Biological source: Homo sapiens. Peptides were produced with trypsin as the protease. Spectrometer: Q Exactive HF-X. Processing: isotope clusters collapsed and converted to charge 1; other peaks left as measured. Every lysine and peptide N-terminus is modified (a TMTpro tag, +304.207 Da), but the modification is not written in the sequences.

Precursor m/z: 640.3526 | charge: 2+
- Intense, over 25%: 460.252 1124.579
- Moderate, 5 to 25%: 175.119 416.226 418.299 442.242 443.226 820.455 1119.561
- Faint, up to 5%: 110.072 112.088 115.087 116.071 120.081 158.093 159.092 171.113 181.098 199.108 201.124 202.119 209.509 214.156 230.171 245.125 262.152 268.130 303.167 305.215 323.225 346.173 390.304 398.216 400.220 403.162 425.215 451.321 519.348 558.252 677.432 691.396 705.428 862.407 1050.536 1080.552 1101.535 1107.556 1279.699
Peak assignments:
m/z 175.119: y1
m/z 262.152: y2
m/z 460.252: y4
m/z 862.407: y7
m/z 418.299: b1
m/z 519.348: b2
m/z 705.428: b3
m/z 820.455: b4
m/z 158.093: y1-NH3
m/z 245.125: y2-NH3
m/z 346.173: y3-NH3
m/z 442.242: y4-H2O
m/z 443.226: y4-NH3
m/z 558.252: y5-NH3
m/z 390.304: a1
m/z 677.432: a3
m/z 1279.699: parent
m/z 171.113: internal PT-CO
m/z 181.098: internal PT-H2O
m/z 199.108: internal PT
m/z 403.162: internal TWD
m/z 112.088: R-NH3 immonium
m/z 159.092: W immonium
m/z 305.215: intact tag
Interpretation: LTWDPTSR (0.99)
Mods: only the fixed ones; Calculated mass: 1278.6893 Da; Precursor mass error: +1.1 ppm; Matched intensity: 72%; Species: Homo sapiens; Residues whose order the peaks leave open: P5-T6